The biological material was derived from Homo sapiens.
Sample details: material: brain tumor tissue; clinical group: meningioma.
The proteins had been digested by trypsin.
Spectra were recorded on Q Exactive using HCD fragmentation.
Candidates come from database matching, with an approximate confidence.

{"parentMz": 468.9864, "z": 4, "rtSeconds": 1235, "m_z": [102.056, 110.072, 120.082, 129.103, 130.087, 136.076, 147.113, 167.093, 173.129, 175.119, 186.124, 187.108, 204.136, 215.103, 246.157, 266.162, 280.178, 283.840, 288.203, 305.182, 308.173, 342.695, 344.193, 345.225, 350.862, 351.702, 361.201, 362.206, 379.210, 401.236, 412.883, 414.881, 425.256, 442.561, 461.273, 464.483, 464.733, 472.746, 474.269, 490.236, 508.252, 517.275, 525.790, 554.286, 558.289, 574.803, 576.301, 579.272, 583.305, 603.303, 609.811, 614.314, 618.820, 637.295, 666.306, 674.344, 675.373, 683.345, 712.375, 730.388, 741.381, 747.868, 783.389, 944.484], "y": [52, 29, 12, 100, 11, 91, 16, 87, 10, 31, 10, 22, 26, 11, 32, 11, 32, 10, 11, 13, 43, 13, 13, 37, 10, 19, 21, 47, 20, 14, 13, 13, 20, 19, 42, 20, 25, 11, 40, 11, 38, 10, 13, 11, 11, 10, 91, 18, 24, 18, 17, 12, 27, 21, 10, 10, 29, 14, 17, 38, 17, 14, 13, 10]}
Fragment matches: 175.119 (y1); 246.157 (y2); 345.225 (y3); 474.269 (y4); 525.790 (y8^2); 350.862 (y8^3); 583.305 (y9^2); 618.820 (y10^2); 412.883 (y10^3); 683.345 (y11^2); 747.868 (y12^2); 783.389 (y13^2); 308.173 (b2); 379.210 (b3); 508.252 (b4); 637.295 (b5); 490.236 (b8^2); 554.286 (b9^2); 517.275 (y8-17^2); 609.811 (y10-18^2); 674.344 (y11-18^2); 361.201 (b3-18); 167.093 (a1); 280.178 (a2); 464.483 (precursor-18^4); 464.733 (precursor-17^4); 102.056 (imm(E)); 110.072 (imm(H)); 136.076 (imm(Y))
Likeliest peptide: H[+57.0215]IAEEADRKYEEVAR (confidence 65%); alternatively [+57.0215]-HIAEEADRKYEEVAR (confidence 5%)